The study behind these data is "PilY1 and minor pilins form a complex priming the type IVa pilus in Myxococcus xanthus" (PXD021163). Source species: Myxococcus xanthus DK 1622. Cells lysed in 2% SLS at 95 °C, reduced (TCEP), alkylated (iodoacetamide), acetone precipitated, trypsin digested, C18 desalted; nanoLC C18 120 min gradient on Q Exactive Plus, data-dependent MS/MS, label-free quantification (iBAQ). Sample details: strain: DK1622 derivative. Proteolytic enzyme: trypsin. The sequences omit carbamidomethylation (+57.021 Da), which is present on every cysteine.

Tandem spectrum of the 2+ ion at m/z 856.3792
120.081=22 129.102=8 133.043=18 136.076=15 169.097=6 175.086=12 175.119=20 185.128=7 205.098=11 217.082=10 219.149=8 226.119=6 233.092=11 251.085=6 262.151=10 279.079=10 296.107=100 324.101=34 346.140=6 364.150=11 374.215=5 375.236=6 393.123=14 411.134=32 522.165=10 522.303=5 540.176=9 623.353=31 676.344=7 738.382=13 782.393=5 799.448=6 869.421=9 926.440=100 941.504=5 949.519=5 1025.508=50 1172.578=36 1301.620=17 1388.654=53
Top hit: CYSEFVGMDTFLSR
Confidence: 0.99
Modified residues: only the fixed ones | Elemental formula: C75H110N18O24S2 | Intensity explained: 84% | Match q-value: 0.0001 | Protein match: Pectinacetylesterase (MXAN_5485, Q1D145) | Measured neutral mass: 1710.744 Da
Peak annotations:
120.081=22(immonium F) 129.102=8(unknown) 133.043=18(a1) 136.076=15(immonium Y) 169.097=6(unknown) 175.086=12(unknown) 175.119=20(y1) 185.128=7(unknown) 205.098=11(unknown) 217.082=10(int SE) 219.149=8(unknown) 226.119=6(unknown) 233.092=11(unknown) 251.085=6(unknown) 262.151=10(y2) 279.079=10(unknown) 296.107=100(a2) 324.101=34(b2) 346.140=6(int SEF-H2O) 364.150=11(int SEF) 374.215=5(unknown) 375.236=6(y3) 393.123=14(b3-H2O) 411.134=32(b3) 522.165=10(b4-H2O) 522.303=5(y4) 540.176=9(b4) 623.353=31(y5) 676.344=7(unknown) 738.382=13(y6) 782.393=5(unknown) 799.448=6(unknown) 869.421=9(y7) 926.440=100(y8) 941.504=5(unknown) 949.519=5(unknown) 1025.508=50(y9) 1172.578=36(y10) 1301.620=17(y11) 1388.654=53(y12)